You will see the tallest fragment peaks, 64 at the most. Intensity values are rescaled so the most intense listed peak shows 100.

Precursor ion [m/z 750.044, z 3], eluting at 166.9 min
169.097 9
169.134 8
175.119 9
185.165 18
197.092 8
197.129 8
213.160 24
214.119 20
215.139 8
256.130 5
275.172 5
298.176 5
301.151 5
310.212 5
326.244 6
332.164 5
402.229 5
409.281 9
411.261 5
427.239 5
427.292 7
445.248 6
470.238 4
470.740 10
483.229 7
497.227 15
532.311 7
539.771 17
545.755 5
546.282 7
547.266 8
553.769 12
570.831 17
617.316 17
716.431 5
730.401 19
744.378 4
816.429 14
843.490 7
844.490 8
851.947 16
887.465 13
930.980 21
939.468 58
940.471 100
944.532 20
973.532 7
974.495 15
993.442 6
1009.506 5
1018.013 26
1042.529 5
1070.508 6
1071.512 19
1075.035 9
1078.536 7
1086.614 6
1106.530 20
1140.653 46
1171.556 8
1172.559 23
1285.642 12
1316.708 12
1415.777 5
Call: VNSSSAASEVTELEQAIKEQK
Confidence: probable
Alternative assignments: n/a
PTMs: none; Theoretical neutral mass: 2247.1230 Da; Share of listed intensity explained: 25%; Bonds covered: 15 of 20; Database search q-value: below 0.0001
Peaks accounted for: 197.092 b2-NH3, 214.119 b2, 275.172 y2, 301.151 b3, 532.311 y4, 716.431 y6, 744.378 precursor-NH3^3, 816.429 y14^2, 844.490 y7, 851.947 y15^2, 887.465 y16^2, 930.980 y17^2, 973.532 y8, 974.495 y18^2, 1009.506 y19-NH3^2, 1018.013 y19^2, 1075.035 y20^2, 1086.614 y9, 1316.708 y11, 1415.777 y12

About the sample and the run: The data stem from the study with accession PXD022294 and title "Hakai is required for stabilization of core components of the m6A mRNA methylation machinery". The sample originates from Drosophila melanogaster. Cleavage enzyme: trypsin. Acquisition: HCD on Q Exactive Plus.